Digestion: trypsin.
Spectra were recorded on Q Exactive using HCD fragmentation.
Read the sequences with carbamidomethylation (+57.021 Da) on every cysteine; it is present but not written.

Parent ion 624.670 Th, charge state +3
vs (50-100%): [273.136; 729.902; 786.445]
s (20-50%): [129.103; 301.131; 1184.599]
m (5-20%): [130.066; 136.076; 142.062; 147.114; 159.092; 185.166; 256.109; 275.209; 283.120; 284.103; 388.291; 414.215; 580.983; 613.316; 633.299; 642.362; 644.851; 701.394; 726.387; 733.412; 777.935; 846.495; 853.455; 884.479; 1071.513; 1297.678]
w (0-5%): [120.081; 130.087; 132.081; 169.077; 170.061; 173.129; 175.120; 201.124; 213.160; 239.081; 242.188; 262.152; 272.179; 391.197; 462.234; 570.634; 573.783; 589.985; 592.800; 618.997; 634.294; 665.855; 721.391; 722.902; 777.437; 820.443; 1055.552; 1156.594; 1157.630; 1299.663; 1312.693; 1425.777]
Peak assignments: 147.114: y1+, 275.209: y2+, 388.291: y3+, 733.412: y6+, 846.495: y7+, 644.851: y11++, 701.394: y12++, 729.902: y13++, 786.445: y14++, 301.131: b2+, 414.215: b3+, 129.103: y1-H2O+, 130.087: y1-NH3+, 1157.630: y10-NH3+, 721.391: y13-NH3++, 777.437: y14-H2O++, 777.935: y14-NH3++, 283.120: b2-H2O+, 284.103: b2-NH3+, 273.136: a2+, 618.997: prec-NH3+++, 173.129: internal LS-CO, 201.124: internal LS, 242.188: internal IK, 159.092: imm(W)
Potential peptides:
1. NWLGLNRGDLSEEIKK: 99%
Chemical formula: C82H134N24O26
Calculated monoisotopic mass: 1870.9901 Da
Intensity explained: 65%
Bonds covered: 9 of 15
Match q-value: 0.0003
Neutral mass: 1870.988 Da
Order not shown by the fragments: N1-W2, N6-D9, S11-E13